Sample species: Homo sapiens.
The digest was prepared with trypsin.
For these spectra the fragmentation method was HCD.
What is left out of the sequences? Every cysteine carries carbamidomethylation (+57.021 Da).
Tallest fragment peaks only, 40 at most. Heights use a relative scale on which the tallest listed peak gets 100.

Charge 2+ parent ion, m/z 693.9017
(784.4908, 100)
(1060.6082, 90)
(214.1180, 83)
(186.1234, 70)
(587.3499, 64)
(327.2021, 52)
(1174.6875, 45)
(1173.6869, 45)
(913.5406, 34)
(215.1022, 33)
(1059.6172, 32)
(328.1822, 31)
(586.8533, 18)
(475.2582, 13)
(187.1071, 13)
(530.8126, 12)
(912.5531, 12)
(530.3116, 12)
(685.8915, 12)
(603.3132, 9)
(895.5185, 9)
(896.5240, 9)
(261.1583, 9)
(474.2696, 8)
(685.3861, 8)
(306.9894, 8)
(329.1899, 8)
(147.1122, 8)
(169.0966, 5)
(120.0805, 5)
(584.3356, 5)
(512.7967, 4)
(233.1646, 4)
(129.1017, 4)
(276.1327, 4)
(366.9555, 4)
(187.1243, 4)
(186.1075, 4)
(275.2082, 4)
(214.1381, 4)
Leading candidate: NVIFQ[Deamidated]PVAELKK
Match confidence: confident
Alternative assignments: none
PTMs: deamidation on Q5; Formula: C65H107N15O18; Mass error: -2.2 ppm; Protein match: ATP-dependent 6-phosphofructokinase, platelet type (PFKP, Q01813); Protein's organism: Homo sapiens; Neutral mass: 1385.789 Da
Fragment annotation:
120.0805,Imm-F
129.1017,y1-H2O
147.1122,y1
186.1234,a2
187.1243,a2 isotope
214.1180,b2
233.1646,internal IF-CO
261.1583,internal IF
275.2082,y2
327.2021,b3
474.2696,b4
530.8126,y9^2
587.3499,y10^2
603.3132,b5
685.3861,precursor-NH3^2
685.8915,precursor-NH3^2 isotope
784.4908,y7
895.5185,y8-H2O
896.5240,y8-H2O isotope
913.5406,y8
1060.6082,y9
1173.6869,y10
1174.6875,y10 isotope